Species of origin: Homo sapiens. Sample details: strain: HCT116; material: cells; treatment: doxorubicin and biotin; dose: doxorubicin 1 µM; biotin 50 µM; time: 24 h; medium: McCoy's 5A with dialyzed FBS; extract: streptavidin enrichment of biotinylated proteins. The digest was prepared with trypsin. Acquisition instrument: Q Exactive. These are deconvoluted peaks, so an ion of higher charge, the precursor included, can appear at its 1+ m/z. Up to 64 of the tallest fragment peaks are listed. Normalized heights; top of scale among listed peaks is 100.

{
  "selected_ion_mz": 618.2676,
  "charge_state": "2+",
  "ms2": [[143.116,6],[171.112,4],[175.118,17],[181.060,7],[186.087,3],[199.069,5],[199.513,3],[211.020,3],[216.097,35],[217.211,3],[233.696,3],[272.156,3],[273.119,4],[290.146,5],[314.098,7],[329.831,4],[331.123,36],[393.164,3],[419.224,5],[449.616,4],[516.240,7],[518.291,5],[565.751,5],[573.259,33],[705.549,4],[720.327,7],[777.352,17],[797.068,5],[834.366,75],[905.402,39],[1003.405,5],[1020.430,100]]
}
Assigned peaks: 175.12 y1 +R | 290.15 y2 +D | 516.24 y4 +PE | 573.26 y5 +G | 720.33 y6 +F | 777.35 y7 +G | 834.37 y8 +G | 905.40 y9 +A | 1020.43 y10 +D | 216.10 b2 +SQ | 331.12 b3 +D | 273.12 y2-NH3 | 1003.41 y10-NH3 | 199.07 b2-NH3 | 314.10 b3-NH3 | 186.09 int. AGG
Candidate peptides: {"SQDAGGFGPEDR": 0.99}
PTMs: none
Elemental formula: C50H74N16O21
Monoisotopic mass: 1234.5214 Da
Error: -0.6 ppm
Bonds covered: 9 of 11
Source protein: Plectin (PLEC, Q15149)
Location: 1077-1088
Observed mass: 1234.521 Da
Order not fixed by the main ion series: S1-Q2, P9-E10